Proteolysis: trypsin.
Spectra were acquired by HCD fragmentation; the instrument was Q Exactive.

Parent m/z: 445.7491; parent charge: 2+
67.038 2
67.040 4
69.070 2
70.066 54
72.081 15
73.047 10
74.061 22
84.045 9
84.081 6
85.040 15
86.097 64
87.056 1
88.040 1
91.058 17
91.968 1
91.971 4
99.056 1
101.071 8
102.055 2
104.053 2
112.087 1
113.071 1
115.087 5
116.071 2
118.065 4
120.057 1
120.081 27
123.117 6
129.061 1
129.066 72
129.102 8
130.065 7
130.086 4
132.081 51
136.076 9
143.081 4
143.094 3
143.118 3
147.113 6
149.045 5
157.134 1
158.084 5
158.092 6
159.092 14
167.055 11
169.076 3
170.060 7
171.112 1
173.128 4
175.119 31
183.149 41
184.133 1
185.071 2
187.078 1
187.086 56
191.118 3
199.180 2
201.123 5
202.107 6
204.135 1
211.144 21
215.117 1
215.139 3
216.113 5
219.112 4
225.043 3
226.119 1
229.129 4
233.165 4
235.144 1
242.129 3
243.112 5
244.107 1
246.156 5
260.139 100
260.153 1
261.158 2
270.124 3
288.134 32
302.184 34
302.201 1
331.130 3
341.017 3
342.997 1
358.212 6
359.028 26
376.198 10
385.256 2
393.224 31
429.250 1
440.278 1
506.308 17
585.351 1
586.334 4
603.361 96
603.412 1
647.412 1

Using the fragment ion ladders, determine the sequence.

Precursor record: m/z 445.7491 | charge 2+ | neutral mass 889.484 Da.

y series, reading in from the C-terminus, initial value water plus a proton (19.018):
y1 175.119: +156.101 = R
y2 246.156: +71.037 = A
y3 393.224: +147.068 = F
y4 506.308: +113.084 = L/I
y5 603.361: +97.053 = P
What remains between the final y ion and the whole peptide (MH+)? 287.13 = a gap, perhaps M + R, or T + W

Partial sequence: [287.13]PLFAR. L is written for L/I.

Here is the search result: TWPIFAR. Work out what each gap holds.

287.13 Da is TW, whose residues add up to 287.127.
The peptide's calculated mass is 889.481 Da.

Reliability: 98%
Assignments: imm. P = 70.066; a1 = 74.061; imm. L/I = 86.097; imm. R-NH3 = 112.087; imm. F = 120.081; y1-NH3 = 158.092; imm. W = 159.092; y1 = 175.119; internal PI-CO = 183.149; internal FA-CO = 191.118; internal PI = 211.144; internal FA = 219.112; y2-NH3 = 229.129; internal IF-CO = 233.165; y2 = 246.156; a2 = 260.139; internal IF = 261.158; b2-H2O = 270.124; b2 = 288.134; y5(2+) = 302.184; internal PIF = 358.212; y3-NH3 = 376.198; y3 = 393.224; internal PIFA = 429.250; y4 = 506.308; y5-NH3 = 586.334; y5 = 603.361